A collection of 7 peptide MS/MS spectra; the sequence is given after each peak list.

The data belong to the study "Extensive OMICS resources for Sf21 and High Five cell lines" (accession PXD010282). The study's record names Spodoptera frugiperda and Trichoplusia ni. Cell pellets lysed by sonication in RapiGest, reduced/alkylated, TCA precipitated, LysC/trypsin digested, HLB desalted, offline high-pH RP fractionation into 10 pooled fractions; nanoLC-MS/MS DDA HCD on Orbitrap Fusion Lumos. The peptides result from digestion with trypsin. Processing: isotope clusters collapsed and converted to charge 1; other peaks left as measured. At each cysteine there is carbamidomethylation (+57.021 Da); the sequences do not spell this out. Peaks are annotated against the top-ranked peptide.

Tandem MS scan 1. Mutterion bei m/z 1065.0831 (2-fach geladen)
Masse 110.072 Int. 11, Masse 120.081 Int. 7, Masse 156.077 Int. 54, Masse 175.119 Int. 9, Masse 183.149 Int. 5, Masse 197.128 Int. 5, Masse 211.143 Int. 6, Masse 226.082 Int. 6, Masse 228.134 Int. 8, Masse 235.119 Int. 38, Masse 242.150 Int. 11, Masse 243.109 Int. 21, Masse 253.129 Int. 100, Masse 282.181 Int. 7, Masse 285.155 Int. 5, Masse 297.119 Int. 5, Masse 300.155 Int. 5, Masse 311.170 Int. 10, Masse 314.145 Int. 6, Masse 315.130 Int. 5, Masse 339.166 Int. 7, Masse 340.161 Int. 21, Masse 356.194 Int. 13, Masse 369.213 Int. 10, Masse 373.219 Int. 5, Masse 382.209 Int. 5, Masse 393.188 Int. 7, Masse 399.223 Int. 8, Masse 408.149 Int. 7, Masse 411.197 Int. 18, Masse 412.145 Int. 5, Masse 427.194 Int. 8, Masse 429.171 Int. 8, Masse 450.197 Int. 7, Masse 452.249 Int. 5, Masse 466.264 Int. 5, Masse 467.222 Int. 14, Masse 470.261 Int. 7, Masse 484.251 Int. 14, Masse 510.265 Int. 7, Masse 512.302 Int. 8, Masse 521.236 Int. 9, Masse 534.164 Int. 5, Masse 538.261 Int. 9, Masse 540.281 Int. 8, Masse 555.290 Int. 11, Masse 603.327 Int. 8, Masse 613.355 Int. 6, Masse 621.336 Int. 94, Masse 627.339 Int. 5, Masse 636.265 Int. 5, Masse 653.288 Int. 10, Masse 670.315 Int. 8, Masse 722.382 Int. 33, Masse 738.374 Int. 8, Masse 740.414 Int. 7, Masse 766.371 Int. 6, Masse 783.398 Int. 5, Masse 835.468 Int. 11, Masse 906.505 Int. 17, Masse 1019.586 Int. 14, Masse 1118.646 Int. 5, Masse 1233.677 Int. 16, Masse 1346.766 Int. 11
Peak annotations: 110.072 [imm(H)], 156.077 [y1], 183.149 [internal PL-CO], 211.143 [internal PL], 228.134 [internal LN], 235.119 [y2-H2O], 242.150 [b3], 243.109 [internal NQ], 253.129 [y2], 282.181 [internal PLA], 285.155 [internal GLN], 300.155 [internal ADL], 314.145 [internal NQA], 315.130 [internal QAD], 339.166 [b4-NH3], 340.161 [y3], 356.194 [b4], 369.213 [internal PLAS], 393.188 [y4-H2O], 399.223 [internal DVLA], 411.197 [y4], 429.171 [internal NQAD], 466.264 [internal PLASP], 467.222 [b5-NH3], 484.251 [b5], 538.261 [b6-NH3], 555.290 [b6], 603.327 [y6-H2O], 621.336 [y6], 653.288 [b7-NH3], 670.315 [b7], 722.382 [y7], 766.371 [b8-NH3], 783.398 [b8], 835.468 [y8], 906.505 [y9], 1019.586 [y10], 1118.646 [y11], 1233.677 [y12], 1346.766 [y13]
Leading candidate: AGLNQADLLDVLALTPLASPH
Conf.: secure

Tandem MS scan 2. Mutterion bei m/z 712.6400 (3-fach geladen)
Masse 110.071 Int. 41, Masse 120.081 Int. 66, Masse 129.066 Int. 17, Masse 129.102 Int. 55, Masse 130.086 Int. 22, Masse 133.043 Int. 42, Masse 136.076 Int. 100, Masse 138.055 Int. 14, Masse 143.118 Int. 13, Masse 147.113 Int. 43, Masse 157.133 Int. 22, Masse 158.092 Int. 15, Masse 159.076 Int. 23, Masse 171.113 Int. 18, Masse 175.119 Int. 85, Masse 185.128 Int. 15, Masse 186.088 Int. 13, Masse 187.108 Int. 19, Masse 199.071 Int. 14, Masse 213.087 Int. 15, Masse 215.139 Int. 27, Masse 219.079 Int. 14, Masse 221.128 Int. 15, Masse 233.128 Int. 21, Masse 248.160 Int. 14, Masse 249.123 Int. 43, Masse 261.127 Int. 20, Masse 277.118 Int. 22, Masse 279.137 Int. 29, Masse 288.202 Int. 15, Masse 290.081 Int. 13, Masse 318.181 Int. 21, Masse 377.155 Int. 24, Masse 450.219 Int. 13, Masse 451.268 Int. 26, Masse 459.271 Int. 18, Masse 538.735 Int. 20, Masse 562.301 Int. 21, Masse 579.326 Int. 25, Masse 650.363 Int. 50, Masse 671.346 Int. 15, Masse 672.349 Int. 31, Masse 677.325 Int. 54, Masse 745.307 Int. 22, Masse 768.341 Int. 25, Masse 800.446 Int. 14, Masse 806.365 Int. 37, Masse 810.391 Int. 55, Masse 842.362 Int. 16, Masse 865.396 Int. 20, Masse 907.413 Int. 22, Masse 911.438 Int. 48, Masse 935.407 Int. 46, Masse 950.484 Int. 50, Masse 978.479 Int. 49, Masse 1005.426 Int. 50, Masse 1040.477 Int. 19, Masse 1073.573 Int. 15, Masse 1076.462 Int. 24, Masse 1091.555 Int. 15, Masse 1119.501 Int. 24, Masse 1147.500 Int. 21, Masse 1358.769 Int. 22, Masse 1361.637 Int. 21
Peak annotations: 133.043 [imm(C(cam))], 136.076 [imm(Y)], 158.092 [y1-NH3], 175.119 [y1], 288.202 [y2], 451.268 [y3], 562.301 [b4], 579.326 [y4], 650.363 [y5], 677.325 [b5], 806.365 [b6], 810.391 [y6], 907.413 [a7], 911.438 [y7], 935.407 [b7], 1040.477 [y8]
Leading candidate: YRELDEECETCAQYLR with an M+1 precursor
Conf.: probable

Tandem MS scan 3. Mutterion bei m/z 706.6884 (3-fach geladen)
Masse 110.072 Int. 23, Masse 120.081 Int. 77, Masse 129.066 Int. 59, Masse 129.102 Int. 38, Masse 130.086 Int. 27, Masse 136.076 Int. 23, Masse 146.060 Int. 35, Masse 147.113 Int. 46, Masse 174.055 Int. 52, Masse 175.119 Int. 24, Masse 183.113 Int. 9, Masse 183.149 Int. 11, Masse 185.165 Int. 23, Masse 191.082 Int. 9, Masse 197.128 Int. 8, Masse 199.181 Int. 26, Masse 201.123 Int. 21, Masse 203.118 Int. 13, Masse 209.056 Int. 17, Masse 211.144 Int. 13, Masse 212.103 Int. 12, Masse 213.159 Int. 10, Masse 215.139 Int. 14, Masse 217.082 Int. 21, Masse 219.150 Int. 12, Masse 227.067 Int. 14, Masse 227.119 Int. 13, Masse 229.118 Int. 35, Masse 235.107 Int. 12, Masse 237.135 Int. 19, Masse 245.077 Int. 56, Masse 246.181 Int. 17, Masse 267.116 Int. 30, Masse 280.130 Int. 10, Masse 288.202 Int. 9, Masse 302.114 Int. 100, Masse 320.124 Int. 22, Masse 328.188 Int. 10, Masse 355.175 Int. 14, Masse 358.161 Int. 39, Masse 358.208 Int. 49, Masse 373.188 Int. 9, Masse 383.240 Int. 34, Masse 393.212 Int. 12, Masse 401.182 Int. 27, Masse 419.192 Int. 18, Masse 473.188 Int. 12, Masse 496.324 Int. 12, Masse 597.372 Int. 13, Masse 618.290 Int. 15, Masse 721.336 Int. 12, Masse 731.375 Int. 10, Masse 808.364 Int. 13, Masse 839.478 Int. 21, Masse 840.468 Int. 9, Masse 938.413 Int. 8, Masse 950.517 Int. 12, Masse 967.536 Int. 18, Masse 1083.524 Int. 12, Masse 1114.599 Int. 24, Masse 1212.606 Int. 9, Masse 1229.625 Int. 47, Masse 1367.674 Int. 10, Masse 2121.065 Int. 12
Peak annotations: 110.072 [imm(H)], 120.081 [imm(F)], 129.102 [y1-H2O], 130.086 [y1-NH3], 147.113 [y1], 246.181 [y2], 302.114 [b2-H2O], 320.124 [b2], 328.188 [internal VID], 358.161 [internal IDE], 383.240 [y3], 401.182 [b3-H2O], 419.192 [b3], 473.188 [internal DEID], 496.324 [y4], 597.372 [y5], 839.478 [y7], 840.468 [y7 isotope], 967.536 [y8], 1114.599 [y9], 1212.606 [y10-NH3], 1229.625 [y10]
Leading candidate: EW(+3.99)VIDEIDFQNQTLHVK
Conf.: probable

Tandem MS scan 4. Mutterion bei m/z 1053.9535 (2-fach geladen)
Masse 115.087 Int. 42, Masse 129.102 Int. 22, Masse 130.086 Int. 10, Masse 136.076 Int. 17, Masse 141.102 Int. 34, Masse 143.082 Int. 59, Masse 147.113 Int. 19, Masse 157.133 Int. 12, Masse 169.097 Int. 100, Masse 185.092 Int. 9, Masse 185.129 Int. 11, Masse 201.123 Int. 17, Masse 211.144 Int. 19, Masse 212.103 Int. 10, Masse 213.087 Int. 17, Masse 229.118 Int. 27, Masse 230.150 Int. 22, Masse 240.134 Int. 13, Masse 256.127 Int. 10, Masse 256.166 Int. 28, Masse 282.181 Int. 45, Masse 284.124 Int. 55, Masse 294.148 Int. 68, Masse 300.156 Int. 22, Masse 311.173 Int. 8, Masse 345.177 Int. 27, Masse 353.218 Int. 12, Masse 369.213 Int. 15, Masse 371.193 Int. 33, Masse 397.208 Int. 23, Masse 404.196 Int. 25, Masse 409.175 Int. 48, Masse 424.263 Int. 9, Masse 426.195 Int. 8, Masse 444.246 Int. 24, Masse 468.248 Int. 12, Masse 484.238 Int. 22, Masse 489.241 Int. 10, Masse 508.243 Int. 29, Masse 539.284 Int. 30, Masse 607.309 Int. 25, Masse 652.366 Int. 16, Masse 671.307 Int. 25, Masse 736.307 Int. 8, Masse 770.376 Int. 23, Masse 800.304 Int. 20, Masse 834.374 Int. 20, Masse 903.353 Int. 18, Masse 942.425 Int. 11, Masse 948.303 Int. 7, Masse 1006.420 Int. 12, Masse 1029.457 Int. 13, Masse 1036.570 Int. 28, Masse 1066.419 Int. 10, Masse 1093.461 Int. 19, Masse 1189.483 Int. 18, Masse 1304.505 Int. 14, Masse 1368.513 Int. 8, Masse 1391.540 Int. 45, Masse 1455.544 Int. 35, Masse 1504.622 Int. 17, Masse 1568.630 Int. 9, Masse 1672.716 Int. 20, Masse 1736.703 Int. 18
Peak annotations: 115.087 [a2], 129.102 [y1-H2O], 130.086 [y1-NH3], 136.076 [imm(Y)], 143.082 [b2], 147.113 [y1], 230.150 [y2-CH4SO], 256.166 [b3], 282.181 [internal PAL], 284.124 [internal DPA], 294.148 [y2], 300.156 [internal ALD], 345.177 [y3-CH4SO], 369.213 [internal PALS], 371.193 [b4], 397.208 [internal ALDP], 409.175 [y3], 444.246 [y4-CH4SO], 468.248 [b5], 484.238 [internal PALSD], 508.243 [y4], 539.284 [b6], 607.309 [y5-CH4SO], 652.366 [b7], 671.307 [y5], 770.376 [y6-CH4SO], 834.374 [y6], 942.425 [y8-CH4SO], 1006.420 [y8], 1029.457 [y9-CH4SO], 1093.461 [y9], 1189.483 [y10-CH4SO], 1304.505 [y11-CH4SO], 1368.513 [y11], 1391.540 [y12-CH4SO], 1455.544 [y12], 1504.622 [y13-CH4SO], 1568.630 [y13], 1672.716 [y15-CH4SO], 1736.703 [y15]
Leading candidate: AALDPALSDCSGDYYVDM(+15.99)K
Conf.: secure

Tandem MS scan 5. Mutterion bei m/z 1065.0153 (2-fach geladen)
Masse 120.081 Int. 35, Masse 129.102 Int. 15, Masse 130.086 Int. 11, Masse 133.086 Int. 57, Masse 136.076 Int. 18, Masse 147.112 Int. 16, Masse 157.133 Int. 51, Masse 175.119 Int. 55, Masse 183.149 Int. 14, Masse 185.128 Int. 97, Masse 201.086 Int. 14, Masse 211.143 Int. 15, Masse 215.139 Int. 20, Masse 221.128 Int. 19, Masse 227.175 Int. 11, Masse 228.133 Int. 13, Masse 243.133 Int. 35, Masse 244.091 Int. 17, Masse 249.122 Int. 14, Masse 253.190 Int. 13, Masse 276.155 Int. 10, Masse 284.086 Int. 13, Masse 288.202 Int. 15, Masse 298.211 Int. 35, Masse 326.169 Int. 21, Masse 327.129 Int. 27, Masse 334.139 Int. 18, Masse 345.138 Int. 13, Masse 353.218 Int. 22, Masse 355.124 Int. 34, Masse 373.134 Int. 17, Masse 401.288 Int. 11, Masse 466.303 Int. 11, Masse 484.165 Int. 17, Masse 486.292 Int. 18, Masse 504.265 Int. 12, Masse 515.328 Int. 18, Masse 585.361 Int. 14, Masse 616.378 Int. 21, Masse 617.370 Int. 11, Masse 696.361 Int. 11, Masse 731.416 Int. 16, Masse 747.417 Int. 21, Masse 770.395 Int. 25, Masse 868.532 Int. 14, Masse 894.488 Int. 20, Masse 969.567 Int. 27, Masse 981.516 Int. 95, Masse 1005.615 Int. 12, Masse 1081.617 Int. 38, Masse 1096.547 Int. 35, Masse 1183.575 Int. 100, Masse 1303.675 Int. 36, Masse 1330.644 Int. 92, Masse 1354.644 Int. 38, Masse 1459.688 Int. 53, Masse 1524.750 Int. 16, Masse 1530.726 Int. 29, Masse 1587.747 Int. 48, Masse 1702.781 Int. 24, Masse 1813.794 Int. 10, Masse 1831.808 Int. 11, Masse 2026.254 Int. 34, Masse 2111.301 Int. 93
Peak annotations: 120.081 [imm(F)], 157.133 [a2], 175.119 [y1], 185.128 [b2], 201.086 [internal AE], 215.139 [internal IE-CO], 227.175 [internal LI], 228.133 [internal NL], 243.133 [internal IE], 244.091 [internal N(+0.98)GA], 288.202 [y2], 298.211 [b3], 373.134 [internal EN(+0.98)GA], 401.288 [y3], 515.328 [y4], 616.378 [y5], 747.417 [y6], 894.488 [y7], 981.516 [y8], 1096.547 [y9], 1183.575 [y10], 1330.644 [y11], 1459.688 [y12], 1530.726 [y13], 1587.747 [y14], 1702.781 [y15], 1813.794 [y16-H2O], 1831.808 [y16]
Leading candidate: ALIEN(+0.98)GAEFSDSFMTNLLR
Conf.: probable

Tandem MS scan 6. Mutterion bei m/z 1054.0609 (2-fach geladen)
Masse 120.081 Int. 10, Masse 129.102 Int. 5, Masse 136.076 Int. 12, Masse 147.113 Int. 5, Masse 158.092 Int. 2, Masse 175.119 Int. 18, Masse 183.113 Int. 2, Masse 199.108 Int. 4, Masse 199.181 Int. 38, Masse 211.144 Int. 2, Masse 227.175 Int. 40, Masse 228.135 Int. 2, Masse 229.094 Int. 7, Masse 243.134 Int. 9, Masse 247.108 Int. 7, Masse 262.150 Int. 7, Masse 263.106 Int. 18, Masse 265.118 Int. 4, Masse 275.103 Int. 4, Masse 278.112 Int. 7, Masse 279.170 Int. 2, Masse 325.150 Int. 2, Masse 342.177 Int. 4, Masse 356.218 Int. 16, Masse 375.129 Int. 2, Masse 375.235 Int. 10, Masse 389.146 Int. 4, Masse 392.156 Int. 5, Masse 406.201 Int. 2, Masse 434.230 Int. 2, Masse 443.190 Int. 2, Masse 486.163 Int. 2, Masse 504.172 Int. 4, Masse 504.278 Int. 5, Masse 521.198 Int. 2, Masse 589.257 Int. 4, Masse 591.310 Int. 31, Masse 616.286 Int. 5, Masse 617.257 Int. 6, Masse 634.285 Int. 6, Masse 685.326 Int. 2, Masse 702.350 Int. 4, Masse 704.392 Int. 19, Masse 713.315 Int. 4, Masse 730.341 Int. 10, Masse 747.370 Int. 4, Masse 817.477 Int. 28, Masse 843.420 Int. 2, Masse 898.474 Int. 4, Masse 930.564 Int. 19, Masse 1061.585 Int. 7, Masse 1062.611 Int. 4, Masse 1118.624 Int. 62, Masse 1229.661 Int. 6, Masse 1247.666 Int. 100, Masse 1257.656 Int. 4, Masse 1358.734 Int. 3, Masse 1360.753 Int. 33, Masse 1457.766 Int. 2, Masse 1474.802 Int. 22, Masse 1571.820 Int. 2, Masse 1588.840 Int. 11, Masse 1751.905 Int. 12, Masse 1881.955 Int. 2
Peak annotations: 136.076 [imm(Y)], 158.092 [y1-NH3], 175.119 [y1], 199.181 [a2], 227.175 [b2], 228.135 [internal NI], 229.094 [internal NN], 243.134 [internal LE], 262.150 [y2], 278.112 [internal YN], 342.177 [internal NNI], 356.218 [b3], 375.235 [y3], 392.156 [internal YNN], 406.201 [internal LEY], 504.278 [y4], 521.198 [internal EYNN], 591.310 [y5], 704.392 [y6], 730.341 [b6-NH3], 747.370 [b6], 817.477 [y7], 843.420 [b7-NH3], 930.564 [y8], 1118.624 [y10], 1229.661 [y11-H2O], 1247.666 [y11], 1360.753 [y12], 1457.766 [y13-NH3], 1474.802 [y13], 1571.820 [y14-NH3], 1588.840 [y14], 1751.905 [y15]
Leading candidate: LLEYNNIEGMILLSELSR
Conf.: secure

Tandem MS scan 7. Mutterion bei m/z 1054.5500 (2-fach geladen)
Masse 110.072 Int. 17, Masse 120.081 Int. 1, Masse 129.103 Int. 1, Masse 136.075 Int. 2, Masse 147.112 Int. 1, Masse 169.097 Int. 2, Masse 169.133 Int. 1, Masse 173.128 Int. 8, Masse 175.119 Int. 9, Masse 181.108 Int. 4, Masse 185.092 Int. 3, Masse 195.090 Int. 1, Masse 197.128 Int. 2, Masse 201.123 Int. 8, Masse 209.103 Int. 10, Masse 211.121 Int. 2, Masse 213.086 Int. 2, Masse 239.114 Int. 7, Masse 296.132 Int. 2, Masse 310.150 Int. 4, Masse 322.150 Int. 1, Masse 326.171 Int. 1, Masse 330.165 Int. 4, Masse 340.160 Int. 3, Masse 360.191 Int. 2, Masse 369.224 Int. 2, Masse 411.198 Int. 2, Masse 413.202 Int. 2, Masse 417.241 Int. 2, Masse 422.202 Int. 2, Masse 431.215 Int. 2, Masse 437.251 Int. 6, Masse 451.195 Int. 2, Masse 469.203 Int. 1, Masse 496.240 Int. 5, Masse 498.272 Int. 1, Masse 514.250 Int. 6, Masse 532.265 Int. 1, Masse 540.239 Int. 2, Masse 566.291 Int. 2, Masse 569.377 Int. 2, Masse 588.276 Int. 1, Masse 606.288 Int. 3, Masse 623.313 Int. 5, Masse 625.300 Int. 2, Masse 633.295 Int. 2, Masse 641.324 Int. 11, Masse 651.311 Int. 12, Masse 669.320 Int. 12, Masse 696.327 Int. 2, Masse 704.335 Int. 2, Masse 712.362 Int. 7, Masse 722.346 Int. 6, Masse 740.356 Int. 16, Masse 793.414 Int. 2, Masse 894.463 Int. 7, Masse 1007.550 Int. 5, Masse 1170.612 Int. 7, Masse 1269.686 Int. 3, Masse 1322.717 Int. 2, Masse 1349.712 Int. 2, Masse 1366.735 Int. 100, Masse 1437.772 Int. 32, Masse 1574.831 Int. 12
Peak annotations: 110.072 [imm(H)], 136.075 [imm(Y)], 169.097 [internal AP], 169.133 [internal PV-CO], 173.128 [a2], 175.119 [y1], 181.108 [internal HA-CO], 197.128 [internal PV], 201.123 [b2], 209.103 [internal HA], 211.121 [internal TH-CO], 239.114 [internal TH], 310.150 [internal THA], 322.150 [internal TTH-H2O], 330.165 [b3], 340.160 [internal TTH], 360.191 [internal PVY], 411.198 [internal TTHA], 413.202 [b4-H2O], 431.215 [b4], 437.251 [y3], 469.203 [internal ETTH], 514.250 [b5-H2O], 532.265 [b5], 566.291 [y4], 641.324 [a6], 651.311 [b6-H2O], 669.320 [b6], 712.362 [a7], 722.346 [b7-H2O], 740.356 [b7], 793.414 [y6], 894.463 [y7], 1007.550 [y8], 1170.612 [y9], 1269.686 [y10], 1349.712 [y11-NH3], 1366.735 [y11], 1437.772 [y12], 1574.831 [y13]
Leading candidate: SLETTHAPVYITNLEYVR with an M+2 precursor
Conf.: secure